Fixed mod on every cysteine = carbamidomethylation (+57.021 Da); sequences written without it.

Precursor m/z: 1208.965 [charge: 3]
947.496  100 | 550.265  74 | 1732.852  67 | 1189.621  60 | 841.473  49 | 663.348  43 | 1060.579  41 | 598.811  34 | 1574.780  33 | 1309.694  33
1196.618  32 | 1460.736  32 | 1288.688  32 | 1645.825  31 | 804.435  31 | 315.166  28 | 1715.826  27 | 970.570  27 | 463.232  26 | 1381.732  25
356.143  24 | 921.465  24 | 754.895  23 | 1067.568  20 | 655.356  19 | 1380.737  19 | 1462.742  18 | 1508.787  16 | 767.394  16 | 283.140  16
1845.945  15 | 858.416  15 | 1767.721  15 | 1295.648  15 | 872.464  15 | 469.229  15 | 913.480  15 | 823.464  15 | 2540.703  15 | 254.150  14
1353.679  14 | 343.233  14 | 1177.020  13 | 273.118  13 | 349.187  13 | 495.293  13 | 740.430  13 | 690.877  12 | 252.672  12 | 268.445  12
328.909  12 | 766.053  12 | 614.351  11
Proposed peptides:
#1 NLSKPVTTPEEIAQVATISANGDVEIGNIISNAMK (near certain, 99%)
Modifications: none; Calculated mass: 3623.8716 Da; Share of listed intensity explained: 78%; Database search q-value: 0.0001; Order not shown by the fragments: N1-S3, K4-T7, P9-E10, A16-T17, G22-D23, G27-I29, A33-K35
Annotated peaks:
- y3, 349.187
- y4, 463.232
- y5, 550.265
- y6, 663.348
- y9, 947.496
- y10, 1060.579
- y11, 1189.621
- y12, 1288.688
- y14, 1460.736
- y15, 1574.780
- y16, 1645.825
- y17, 1732.852
- y18, 1845.945
- b3, 315.166
- b7, 740.430
- b8, 841.473
- b10, 1067.568
- b11, 1196.618
- b11 2+, 598.811
- b12, 1309.694
- b12 2+, 655.356
- b13, 1380.737
- b13 2+, 690.877
- b14, 1508.787
- b14 2+, 754.895
- b15 2+, 804.435
- y8-H2O, 872.464
- y17-NH3, 1715.826
- y17-NH3 2+, 858.416
- b8-H2O, 823.464
- SAN internal, 273.118
- PEE internal, 356.143
- PEEI internal, 469.229
- b13 13C, 1381.732

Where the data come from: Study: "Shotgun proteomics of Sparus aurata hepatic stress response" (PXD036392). The sample under study is from Sparus aurata. Sample conditions: material: liver; trial: overcrowding; time: 54 days. The enzyme used for digestion was trypsin. Spectrometer: Q Exactive.